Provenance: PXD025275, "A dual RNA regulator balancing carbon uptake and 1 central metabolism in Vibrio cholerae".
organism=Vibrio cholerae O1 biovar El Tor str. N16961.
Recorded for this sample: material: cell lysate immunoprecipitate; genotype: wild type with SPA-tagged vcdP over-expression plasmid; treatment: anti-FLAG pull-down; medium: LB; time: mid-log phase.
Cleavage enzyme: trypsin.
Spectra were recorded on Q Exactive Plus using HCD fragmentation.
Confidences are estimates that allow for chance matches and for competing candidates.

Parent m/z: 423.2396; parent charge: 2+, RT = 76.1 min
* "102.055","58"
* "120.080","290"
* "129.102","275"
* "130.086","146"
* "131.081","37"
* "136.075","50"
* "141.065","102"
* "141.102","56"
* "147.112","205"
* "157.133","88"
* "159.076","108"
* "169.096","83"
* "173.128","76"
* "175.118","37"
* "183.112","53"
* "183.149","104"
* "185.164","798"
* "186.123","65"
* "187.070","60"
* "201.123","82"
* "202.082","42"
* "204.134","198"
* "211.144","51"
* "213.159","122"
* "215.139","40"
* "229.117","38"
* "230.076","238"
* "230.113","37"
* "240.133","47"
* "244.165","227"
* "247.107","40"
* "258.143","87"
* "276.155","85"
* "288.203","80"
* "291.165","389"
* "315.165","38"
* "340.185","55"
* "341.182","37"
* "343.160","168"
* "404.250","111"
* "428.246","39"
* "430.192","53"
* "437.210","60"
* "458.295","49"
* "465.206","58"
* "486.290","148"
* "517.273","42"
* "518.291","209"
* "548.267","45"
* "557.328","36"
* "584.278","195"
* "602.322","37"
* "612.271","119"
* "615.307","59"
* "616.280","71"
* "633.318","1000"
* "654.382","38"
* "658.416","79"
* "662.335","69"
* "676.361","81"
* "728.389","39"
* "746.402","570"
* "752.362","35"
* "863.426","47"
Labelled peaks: {"147.112": "y1 +K", "204.134": "y2 +G", "291.165": "y3 +S", "404.250": "y4 +L", "518.291": "y5 +N", "633.318": "y6 +D", "746.402": "y7 +L", "213.159": "b2 +VL", "129.102": "y1-H2O", "130.086": "y1-NH3", "186.123": "y2-H2O", "615.307": "y6-H2O", "728.389": "y7-H2O", "185.164": "a2", "173.128": "LS-CO internal", "183.112": "LS-H2O internal", "201.123": "LS internal", "202.082": "DN-CO internal", "229.117": "LD internal", "230.076": "DN internal", "240.133": "LSG-H2O internal", "258.143": "LSG internal", "315.165": "NLS internal", "343.160": "LDN internal", "430.192": "DNLS internal"}
Match: VLDNLSGK (confident, 99%)
PTMs: none | Formula: C36H64N10O13 | Monoisotopic mass: 844.4654 Da | Precursor error: -0.9 ppm | Intensity explained: 63% | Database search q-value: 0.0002 | Residues the ladder does not order: none